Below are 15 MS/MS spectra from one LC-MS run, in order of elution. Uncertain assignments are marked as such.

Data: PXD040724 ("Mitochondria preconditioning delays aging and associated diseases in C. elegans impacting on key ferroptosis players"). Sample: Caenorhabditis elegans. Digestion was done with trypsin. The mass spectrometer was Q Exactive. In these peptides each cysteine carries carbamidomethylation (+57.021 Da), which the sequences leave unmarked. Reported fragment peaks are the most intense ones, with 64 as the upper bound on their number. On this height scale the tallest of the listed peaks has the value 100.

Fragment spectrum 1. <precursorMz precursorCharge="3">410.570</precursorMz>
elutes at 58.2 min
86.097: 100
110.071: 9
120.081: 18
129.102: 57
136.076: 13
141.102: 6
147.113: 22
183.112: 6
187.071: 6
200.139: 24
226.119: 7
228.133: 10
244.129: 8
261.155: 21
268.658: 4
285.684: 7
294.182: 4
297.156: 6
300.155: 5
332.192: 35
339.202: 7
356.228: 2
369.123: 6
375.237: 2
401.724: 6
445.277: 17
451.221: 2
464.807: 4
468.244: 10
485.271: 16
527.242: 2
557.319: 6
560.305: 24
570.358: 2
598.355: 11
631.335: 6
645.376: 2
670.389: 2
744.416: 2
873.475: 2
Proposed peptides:
  NLKEIADIANK as its M+1 isotope - very strong
Annotation: 147.113 y1; 261.155 y2; 332.192 y3; 445.277 y4; 560.305 y5; 631.335 y6; 873.475 y8; 228.133 b2; 356.228 b3; 485.271 b4; 598.355 b5; 129.102 y1-H2O; 244.129 y2-NH3; 339.202 b3-NH3; 468.244 b4-NH3; 200.139 a2; 570.358 a5; 187.071 int. AD; 300.155 int. IAD; 86.097 immonium L/I

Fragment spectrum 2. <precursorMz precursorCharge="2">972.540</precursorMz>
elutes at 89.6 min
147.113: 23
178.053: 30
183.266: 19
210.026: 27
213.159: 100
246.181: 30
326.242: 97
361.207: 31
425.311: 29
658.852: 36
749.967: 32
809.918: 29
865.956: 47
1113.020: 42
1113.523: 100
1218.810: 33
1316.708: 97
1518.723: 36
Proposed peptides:
  VLLVSDPTTDKSAAALDVK as its M+1 isotope - strong
Annotation: 147.113 y1; 246.181 y2; 361.207 y3; 1316.708 y13; 658.852 y13^2; 865.956 y17^2; 213.159 b2; 326.242 b3; 425.311 b4

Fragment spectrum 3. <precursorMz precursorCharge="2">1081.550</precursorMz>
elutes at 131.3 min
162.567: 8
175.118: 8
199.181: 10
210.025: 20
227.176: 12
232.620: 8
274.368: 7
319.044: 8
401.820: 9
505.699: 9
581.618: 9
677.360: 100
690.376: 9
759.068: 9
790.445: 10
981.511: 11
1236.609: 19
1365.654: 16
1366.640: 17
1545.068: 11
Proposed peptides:
  LIINDNLECGTQIPYIER as its M+1 isotope - moderate
  LIIN(deam)DNLECGTQIPYIER - very weak
  LIINDN(deam)LECGTQIPYIER - very weak
The extra dalton could be deamidation or an isotope peak.
Annotation (first sequence): 175.118 y1; 677.360 y5; 790.445 y6; 1236.609 y10; 1365.654 y11; 227.176 b2; 199.181 a2

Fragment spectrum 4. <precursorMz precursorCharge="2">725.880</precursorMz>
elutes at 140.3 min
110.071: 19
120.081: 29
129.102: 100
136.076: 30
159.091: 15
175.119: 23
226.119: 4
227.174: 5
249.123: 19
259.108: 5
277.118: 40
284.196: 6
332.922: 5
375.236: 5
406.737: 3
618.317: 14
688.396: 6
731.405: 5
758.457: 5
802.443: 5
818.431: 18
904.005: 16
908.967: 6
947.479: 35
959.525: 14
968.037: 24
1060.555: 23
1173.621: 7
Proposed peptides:
  EFIIESIQDLSR as its M+1 isotope - very strong
Annotation: 175.119 y1; 375.236 y3; 618.317 y5; 731.405 y6; 818.431 y7; 947.479 y8; 1060.555 y9; 277.118 b2; 259.108 b2-H2O; 249.123 a2; 227.174 int. II; 120.081 immonium F

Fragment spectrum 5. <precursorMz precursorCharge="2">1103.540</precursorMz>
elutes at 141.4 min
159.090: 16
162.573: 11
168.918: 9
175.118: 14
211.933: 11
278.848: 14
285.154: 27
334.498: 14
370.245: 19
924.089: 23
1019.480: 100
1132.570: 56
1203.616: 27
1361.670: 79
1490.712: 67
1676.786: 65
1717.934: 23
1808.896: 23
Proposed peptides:
  VQGLMWEGTAISNAEWTGVR as its M+1 isotope - strong
Annotation: 175.118 y1; 1019.480 y9; 1132.570 y10; 1203.616 y11; 1361.670 y13; 1490.712 y14; 1676.786 y15; 285.154 b3; 159.090 immonium W

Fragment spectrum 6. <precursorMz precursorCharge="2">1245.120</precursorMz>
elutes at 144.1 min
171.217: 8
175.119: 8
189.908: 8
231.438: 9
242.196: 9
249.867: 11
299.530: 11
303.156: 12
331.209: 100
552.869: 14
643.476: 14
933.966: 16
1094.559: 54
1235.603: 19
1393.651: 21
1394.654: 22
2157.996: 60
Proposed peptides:
  YSPTVASVTTSAAASKSNQSFIDR as its M+1 isotope - weak
Annotation: 175.119 y1; 1094.559 y9; 1394.654 b15; 1235.603 parent-H2O^2

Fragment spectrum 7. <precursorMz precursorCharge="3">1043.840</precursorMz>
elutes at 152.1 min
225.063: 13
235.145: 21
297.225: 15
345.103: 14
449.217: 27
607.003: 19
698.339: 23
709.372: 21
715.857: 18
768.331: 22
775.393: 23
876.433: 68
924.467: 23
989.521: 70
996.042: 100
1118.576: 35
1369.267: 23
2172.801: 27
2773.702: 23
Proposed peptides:
  VYWLFDDKPLEPDSAAYELTNNGETLK as its M+1 isotope - weak
Annotation: 775.393 y7; 876.433 y8; 989.521 y9; 1118.576 y10; 449.217 b3; 709.372 b5; 235.145 a2

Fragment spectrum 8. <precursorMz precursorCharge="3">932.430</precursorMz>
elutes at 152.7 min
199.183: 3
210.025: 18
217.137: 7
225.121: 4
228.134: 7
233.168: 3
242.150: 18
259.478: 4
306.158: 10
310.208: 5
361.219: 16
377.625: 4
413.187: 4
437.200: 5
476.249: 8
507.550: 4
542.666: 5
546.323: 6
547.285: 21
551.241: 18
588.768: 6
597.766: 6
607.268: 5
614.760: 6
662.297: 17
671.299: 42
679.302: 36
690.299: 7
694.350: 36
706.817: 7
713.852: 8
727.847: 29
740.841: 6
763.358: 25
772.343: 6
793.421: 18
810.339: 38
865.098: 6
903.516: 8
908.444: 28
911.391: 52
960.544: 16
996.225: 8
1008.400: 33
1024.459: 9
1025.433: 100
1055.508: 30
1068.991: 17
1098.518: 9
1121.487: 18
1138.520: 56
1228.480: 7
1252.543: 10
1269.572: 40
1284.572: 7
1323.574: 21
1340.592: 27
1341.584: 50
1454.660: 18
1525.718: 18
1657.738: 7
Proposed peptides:
  IQDGSTHAVDSTEIAMINTMQNMMR as its M+1 isotope - very strong
Annotation: 306.158 y2; 437.200 y3; 551.241 y4; 679.302 y5; 810.339 y6; 911.391 y7; 1025.433 y8; 1138.520 y9; 1269.572 y10; 1340.592 y11; 242.150 b2; 1024.459 b10; 1341.584 b13; 671.299 b13^2; 1454.660 b14; 727.847 b14^2; 1525.718 b15; 763.358 b15^2; 1008.400 y8-NH3; 1121.487 y9-NH3; 1252.543 y10-NH3; 225.121 b2-NH3; 597.766 b12-H2O^2; 1323.574 b13-H2O; 662.297 b13-H2O^2; 228.134 int. IN

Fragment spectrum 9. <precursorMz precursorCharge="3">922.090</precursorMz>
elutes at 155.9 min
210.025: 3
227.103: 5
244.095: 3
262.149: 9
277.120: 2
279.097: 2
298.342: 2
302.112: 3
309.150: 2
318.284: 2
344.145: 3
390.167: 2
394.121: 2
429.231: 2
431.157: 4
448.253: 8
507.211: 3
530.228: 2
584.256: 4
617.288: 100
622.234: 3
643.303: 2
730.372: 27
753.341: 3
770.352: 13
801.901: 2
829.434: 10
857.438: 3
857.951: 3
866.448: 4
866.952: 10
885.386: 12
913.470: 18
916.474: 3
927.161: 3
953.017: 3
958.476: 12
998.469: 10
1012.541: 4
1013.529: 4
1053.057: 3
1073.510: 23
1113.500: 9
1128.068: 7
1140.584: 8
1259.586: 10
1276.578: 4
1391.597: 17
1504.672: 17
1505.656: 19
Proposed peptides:
  HGFGNASVDLDYDLWDEVIPEESR as its M+1 isotope - very strong
Annotation: 262.149 y2; 617.288 y5; 309.150 y5^2; 730.372 y6; 829.434 y7; 958.476 y8; 1073.510 y9; 1259.586 y10; 584.256 b6; 770.352 b8; 885.386 b9; 998.469 b10; 1113.500 b11; 1276.578 b12; 1391.597 b13; 1504.672 b14; 753.341 b8-NH3; 227.103 int. PE; 279.097 int. DY; 302.112 int. WD; 344.145 int. DLD; 394.121 int. DYD; 431.157 int. WDE; 507.211 int. DLDY; 530.228 int. DLWD

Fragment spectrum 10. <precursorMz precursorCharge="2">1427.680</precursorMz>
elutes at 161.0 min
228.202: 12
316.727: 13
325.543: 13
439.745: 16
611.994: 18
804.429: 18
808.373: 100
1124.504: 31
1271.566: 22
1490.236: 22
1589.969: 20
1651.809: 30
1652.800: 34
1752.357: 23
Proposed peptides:
  CASIQATLNQDPVAIFGCVPTQFCR as its M+1 isotope - weak
  CASIQATLN(deam)QDPVAIFGCVPTQFCR - very weak
The extra dalton could be deamidation or an isotope peak.
Annotation (first sequence): 808.373 y6; 1124.504 y9; 1271.566 y10; 1651.809 y14; 1652.800 y14+i

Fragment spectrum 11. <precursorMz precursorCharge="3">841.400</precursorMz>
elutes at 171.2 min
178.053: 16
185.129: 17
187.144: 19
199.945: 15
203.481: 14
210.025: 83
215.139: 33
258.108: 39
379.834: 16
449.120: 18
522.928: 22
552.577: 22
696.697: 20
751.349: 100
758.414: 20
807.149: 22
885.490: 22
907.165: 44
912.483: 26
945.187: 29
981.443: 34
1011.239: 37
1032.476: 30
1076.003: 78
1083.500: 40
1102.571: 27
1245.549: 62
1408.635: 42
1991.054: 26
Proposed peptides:
  GAELSGEDLLKYYTTEWENFR as its M+1 isotope - strong
Annotation: 751.349 y5; 981.443 y7; 1245.549 y9; 1032.476 y16^2; 1076.003 y17^2; 258.108 b3

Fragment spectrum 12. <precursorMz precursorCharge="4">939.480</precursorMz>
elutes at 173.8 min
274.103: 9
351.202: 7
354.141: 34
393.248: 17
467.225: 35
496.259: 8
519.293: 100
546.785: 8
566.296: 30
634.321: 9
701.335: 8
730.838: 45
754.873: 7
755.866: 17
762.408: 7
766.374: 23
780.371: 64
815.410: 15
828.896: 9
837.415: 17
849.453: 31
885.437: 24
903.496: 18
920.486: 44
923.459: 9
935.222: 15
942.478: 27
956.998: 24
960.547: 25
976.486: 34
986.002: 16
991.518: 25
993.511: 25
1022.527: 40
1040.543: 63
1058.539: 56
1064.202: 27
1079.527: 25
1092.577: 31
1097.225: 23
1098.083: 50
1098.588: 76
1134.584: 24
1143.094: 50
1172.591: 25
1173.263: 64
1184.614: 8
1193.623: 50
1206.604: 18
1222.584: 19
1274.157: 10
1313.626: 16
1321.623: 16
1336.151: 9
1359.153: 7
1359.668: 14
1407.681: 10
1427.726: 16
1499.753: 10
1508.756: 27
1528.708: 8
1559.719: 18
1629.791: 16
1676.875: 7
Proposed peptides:
  THDLVAEAIEEHDVPILSYLTDVTTAASKDPAGFK as its M+1 isotope - very strong
Annotation: 351.202 y3; 519.293 y5; 634.321 y6; 762.408 y7; 849.453 y8; 920.486 y9; 991.518 y10; 496.259 y10^2; 1092.577 y11; 546.785 y11^2; 1193.623 y12; 1508.756 y15; 754.873 y15^2; 1098.083 y21^2; 1172.591 y33^3; 354.141 b3; 467.225 b4; 566.296 b5; 766.374 b7; 837.415 b8; 1079.527 b10; 730.838 b13^2; 1559.719 b14; 780.371 b14^2; 828.896 b15^2; 885.437 b16^2; 1040.543 y20-H2O^2; 976.486 b18-H2O^2; 1222.584 b22-H2O^2; 1098.588 y21^2+i

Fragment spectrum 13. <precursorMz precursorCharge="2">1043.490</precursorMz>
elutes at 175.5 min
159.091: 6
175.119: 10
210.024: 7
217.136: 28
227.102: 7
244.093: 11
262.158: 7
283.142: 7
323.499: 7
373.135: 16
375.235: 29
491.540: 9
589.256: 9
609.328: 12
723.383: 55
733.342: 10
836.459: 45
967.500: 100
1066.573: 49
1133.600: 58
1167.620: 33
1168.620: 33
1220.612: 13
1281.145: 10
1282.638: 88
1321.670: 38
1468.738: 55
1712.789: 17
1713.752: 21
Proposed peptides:
  MLQDEWDTVMLNSFSLR as its M+1 isotope - strong
Annotation: 175.119 y1; 375.235 y3; 609.328 y5; 723.383 y6; 836.459 y7; 967.500 y8; 1066.573 y9; 1167.620 y10; 1282.638 y11; 1468.738 y12; 1712.789 y14; 217.136 a2; 244.093 int. QD; 373.135 int. QDE; 159.091 immonium W; 1168.620 y10+i

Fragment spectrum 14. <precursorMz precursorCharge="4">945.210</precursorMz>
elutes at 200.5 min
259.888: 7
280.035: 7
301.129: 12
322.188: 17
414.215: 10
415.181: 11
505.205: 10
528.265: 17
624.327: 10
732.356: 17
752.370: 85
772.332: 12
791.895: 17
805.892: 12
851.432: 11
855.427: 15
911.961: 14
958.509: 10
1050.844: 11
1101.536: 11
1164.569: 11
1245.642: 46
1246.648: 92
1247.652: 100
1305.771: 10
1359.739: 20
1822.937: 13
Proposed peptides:
  YHIPLHVDCTLGGFVLPFMEYADYSVPAFDFR as its M+1 isotope - strong
Annotation: 322.188 y2; 752.370 y6; 851.432 y7; 1101.536 y9; 301.129 b2; 414.215 b3; 732.356 b13^2; 805.892 b14^2; 855.427 b15^2; 1822.937 b16; 911.961 b16^2

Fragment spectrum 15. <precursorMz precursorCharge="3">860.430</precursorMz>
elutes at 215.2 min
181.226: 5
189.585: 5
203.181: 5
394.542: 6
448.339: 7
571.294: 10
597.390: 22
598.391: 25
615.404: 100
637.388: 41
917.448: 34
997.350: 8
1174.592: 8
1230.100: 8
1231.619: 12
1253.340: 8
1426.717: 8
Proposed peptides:
  IGDDIGSAFAMGLVGGSIFQAFGGYK as its M+1 isotope - weak
Annotation: 571.294 y5; 917.448 y8; 1174.592 y11; 1231.619 y12; 1426.717 y14-NH3